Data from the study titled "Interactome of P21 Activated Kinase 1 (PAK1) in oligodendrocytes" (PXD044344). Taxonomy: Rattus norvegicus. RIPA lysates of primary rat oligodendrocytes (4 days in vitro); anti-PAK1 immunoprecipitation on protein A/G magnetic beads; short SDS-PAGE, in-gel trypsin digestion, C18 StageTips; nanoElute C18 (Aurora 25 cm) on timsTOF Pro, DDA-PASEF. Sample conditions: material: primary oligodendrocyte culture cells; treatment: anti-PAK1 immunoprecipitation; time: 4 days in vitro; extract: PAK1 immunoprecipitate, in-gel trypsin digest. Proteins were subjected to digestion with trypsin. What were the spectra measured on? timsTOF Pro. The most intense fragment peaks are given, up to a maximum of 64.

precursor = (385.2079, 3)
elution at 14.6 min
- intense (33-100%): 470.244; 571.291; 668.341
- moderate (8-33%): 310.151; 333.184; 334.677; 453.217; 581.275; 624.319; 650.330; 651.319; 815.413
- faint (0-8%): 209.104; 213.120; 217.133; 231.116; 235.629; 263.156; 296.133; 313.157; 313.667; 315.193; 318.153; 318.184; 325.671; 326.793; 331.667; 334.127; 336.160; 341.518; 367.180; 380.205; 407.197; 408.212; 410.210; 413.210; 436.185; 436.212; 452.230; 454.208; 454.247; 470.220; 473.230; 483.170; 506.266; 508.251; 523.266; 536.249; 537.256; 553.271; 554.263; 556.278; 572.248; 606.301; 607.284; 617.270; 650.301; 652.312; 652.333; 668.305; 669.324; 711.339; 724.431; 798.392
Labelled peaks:
ion	m/z
y(3)+	333.184
y(4)+	470.244
y(4)++	235.629
y(5)+	571.291
y(6)+	668.341
y(6)++	334.677
y(7)+	815.413
y(7)++	408.212
y(4)-H2O+	452.230
y(4)-NH3+	453.217
y(5)-H2O+	553.271
y(5)-NH3+	554.263
y(6)-H2O+	650.330
y(6)-NH3+	651.319
y(6)-H2O++	325.671
y(7)-NH3+	798.392
int. HA	209.104
int. HAS	296.133
int. THA	310.151
Interpretation: LQPFPTHASR (prob. 99%)
PTMs: none | Monoisotopic mass: 1152.6040 Da | Organism: Rattus norvegicus